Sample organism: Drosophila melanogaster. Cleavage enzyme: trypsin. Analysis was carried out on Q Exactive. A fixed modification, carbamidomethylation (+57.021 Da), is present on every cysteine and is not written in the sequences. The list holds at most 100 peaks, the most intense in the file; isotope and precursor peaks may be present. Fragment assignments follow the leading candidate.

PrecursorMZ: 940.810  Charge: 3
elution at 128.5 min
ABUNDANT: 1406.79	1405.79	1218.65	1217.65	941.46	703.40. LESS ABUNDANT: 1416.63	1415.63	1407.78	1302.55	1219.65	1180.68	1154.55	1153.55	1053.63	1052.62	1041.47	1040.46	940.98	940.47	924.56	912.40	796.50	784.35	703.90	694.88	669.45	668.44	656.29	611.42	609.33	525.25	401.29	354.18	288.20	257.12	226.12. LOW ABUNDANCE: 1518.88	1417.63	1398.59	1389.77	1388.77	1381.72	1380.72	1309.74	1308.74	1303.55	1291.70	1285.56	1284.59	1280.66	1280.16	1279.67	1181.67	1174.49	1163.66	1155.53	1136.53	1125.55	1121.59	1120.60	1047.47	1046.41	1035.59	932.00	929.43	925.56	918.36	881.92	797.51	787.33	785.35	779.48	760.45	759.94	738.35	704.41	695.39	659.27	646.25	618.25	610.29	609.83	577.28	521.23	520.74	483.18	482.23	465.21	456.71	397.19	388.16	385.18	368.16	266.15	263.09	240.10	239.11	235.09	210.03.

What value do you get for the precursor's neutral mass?
Neutral mass = 3 × (m/z − 1.00728) = 2819.408 Da.

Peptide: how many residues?
A total of 24 residues.

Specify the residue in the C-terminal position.
R (arginine).

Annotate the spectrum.
288.20: y2 +IR, 401.29: y3 +I, 611.42: y5 +PI, 668.44: y6 +G, 796.50: y7 +Q, 924.56: y8 +Q, 1052.62: y9 +Q, 1180.68: y10 +Q, 1308.74: y11 +Q, 1405.79: y12 +P, 703.40: y12^2, 1518.88: y13 +L, 759.94: y13^2, 1279.67: y22^2, 263.09: b2 +MM, 659.27: b6, 787.33: b7 +Q, 918.36: b8 +M, 1174.49: b10 +QQ, 1302.55: b11 +Q, 1415.63: b12 +L, 779.48: y7-NH3, 1035.59: y9-NH3, 1291.70: y11-NH3, 1388.77: y12-NH3, 694.88: y12-NH3^2, 1398.59: b12-NH3, 235.09: a2, 226.12: int PQ, 257.12: int QQ, 266.15: int PPA, 354.18: int PQQ, 397.19: int MPPA, 482.23: int PQQQ, 525.25: int PPAMQ, 610.29: int PQQQQ, 656.29: int PPAMQM, 738.35: int PQQQQQ, 669.45: y6+i, 695.39: y12-NH3^2+i, 703.90: y12^2+i, 760.45: y13^2+i, 797.51: y7+i, 925.56: y8+i, 1053.63: y9+i, 1181.67: y10+i, 1280.16: y22^2+i, 1280.66: y22^2+2i, 1303.55: b11+i, 1309.74: y11+i, 1389.77: y12-NH3+i, 1406.79: y12+i, 1407.78: y12+2i, 1416.63: b12+i, 1417.63: b12+2i

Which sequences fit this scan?
MMPPAMQMQQQLPQQQQQGPIIIR
Match confidence: very high